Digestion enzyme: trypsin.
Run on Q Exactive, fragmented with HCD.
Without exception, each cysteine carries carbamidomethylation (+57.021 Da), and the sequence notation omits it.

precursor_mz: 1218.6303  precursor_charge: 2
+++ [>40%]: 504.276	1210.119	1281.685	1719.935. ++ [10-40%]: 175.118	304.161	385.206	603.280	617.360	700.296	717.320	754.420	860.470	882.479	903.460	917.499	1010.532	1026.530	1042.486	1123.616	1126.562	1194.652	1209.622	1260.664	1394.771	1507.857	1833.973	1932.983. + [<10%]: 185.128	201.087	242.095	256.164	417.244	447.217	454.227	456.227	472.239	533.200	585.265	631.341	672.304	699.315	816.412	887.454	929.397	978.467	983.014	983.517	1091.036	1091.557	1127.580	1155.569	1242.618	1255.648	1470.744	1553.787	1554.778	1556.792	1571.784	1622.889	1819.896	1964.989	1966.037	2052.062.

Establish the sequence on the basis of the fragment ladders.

A precursor at m/z 1218.6303 with charge 2+ means a neutral mass of 2435.246 Da.

Stepping through the y ions from the C-terminus, beginning from water plus a proton (19.018):
y1 175.118: +156.100 = R
y2 304.161: +129.043 = E
y3 417.244: +113.083 = L/I
y4 504.276: +87.032 = S
y5 617.360: +113.084 = L/I
y6 754.420: +137.060 = H
y7 882.479: +128.059 = Q
y8 1010.532: +128.053 = Q
y9 1123.616: +113.084 = L/I
y10 1194.652: +71.036 = A
y11 1281.685: +87.033 = S
y12 1394.771: +113.086 = L/I
y13 1507.857: +113.086 = L/I
y14 1622.889: +115.032 = D
y15 1719.935: +97.046 = P
y16 1833.973: +114.038 = N
y18 2052.062: +218.089 = maybe A + F, or A + M(+15.99), or M + S; order not shown
The gap from the last y ion to the whole peptide (MH+) is 384.19, which corresponds to a stretch of undetermined residues

b-ion series, N-terminus onward, starting at 1.007 (a proton):
b2 185.128: +184.121 = maybe A + L/I; order not shown
b3 256.164: +71.036 = A
b4 385.206: +129.042 = E
b5 472.239: +87.033 = S
b6 603.280: +131.041 = M
b7 717.320: +114.040 = N
b9 929.397: +212.077 = maybe D + P; order not shown
b10 1042.486: +113.089 = L/I
b11 1155.569: +113.083 = L/I
b? 1554.778: +399.209 = a stretch of undetermined residues
b? 1819.896: +265.118 = maybe H + Q; order not shown
b? 1932.983: +113.087 = L/I

These singly charged ions give only part of the sequence: <184.121>AESMNPDLLSALQQHLSLER. L is written for L/I.

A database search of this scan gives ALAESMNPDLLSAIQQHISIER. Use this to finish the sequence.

184.121: AL, 184.121 by calculation
Whole peptide: calculated 2435.248 Da, measured 2435.246.

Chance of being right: 99%
Fragment assignments: 175.118 [y1]; 185.128 [b2]; 201.087 [internal AE]; 256.164 [b3]; 304.161 [y2]; 385.206 [b4]; 417.244 [y3]; 454.227 [b5-H2O]; 472.239 [b5]; 504.276 [y4]; 585.265 [b6-H2O]; 603.280 [b6]; 617.360 [y5]; 699.315 [b7-H2O]; 700.296 [b7-NH3]; 717.320 [b7]; 754.420 [y6]; 860.470 [y15(2+)]; 882.479 [y7]; 917.499 [y16(2+)]; 929.397 [b9]; 983.014 [y17(2+)]; 983.517 [y17(2+) M+1]; 1010.532 [y8]; 1026.530 [y18(2+)]; 1042.486 [b10]; 1091.036 [y19(2+)]; 1123.616 [y9]; 1126.562 [y20(2+)]; 1127.580 [a11]; 1155.569 [b11]; 1194.652 [y10]; 1209.622 [prec-H2O(2+)]; 1210.119 [prec-NH3(2+)]; 1281.685 [y11]; 1394.771 [y12]; 1507.857 [y13]; 1554.778 [b15]; 1622.889 [y14]; 1719.935 [y15]; 1819.896 [b17]; 1833.973 [y16]; 1932.983 [b18]; 2052.062 [y18]